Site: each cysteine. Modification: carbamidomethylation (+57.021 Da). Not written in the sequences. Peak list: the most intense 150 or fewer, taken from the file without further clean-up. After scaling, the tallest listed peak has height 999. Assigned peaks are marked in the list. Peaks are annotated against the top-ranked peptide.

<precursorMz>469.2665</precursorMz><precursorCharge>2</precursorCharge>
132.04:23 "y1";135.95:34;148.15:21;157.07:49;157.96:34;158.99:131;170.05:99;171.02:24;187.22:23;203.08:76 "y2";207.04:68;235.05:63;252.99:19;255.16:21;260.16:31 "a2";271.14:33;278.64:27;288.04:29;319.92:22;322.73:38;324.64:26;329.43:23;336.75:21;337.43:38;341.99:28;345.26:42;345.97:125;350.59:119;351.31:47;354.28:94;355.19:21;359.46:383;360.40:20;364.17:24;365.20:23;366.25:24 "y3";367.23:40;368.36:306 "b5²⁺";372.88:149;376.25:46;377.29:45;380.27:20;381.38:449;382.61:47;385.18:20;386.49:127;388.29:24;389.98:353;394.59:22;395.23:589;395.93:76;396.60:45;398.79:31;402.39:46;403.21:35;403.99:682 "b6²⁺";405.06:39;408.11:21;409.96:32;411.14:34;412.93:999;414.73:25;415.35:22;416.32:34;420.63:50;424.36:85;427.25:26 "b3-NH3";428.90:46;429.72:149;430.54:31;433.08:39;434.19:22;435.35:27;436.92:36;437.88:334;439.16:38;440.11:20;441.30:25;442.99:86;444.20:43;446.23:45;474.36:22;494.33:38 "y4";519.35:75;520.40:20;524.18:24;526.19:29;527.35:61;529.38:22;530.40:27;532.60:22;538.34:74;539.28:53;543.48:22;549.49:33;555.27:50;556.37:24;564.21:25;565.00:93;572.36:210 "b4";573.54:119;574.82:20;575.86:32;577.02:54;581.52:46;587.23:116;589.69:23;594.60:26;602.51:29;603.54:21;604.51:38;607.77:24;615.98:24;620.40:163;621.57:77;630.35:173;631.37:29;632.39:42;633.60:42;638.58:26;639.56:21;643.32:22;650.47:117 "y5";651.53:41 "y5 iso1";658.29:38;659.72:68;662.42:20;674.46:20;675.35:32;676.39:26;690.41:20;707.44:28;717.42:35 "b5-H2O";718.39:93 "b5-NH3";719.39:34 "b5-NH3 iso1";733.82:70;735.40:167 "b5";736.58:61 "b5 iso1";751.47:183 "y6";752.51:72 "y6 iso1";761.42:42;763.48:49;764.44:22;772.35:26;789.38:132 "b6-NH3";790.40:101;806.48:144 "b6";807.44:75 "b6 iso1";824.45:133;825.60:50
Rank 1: WTRKYAI (99%)
Precursor error: +0.3 ppm
Intensity explained: 23%
Bonds covered: 6 of 6
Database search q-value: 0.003
Source protein: Ubiquitin-conjugating enzyme E2 4 (ubc4, P46595)
Location: 141-147
Organism: Schizosaccharomyces pombe
Measured neutral mass: 936.518 Da
Stretches of unproven order: none

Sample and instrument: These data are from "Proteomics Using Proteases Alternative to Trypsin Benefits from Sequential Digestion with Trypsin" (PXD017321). Biological source: Schizosaccharomyces pombe OY26. Sample details: strain: oy26; material: whole cell lysate; extract: in-gel digest with GluC. Peptides were produced with Glu-C as the protease. Data were collected with CID fragmentation on LTQ Orbitrap Elite. Expect fragment mass errors of up to 0.5 m/z.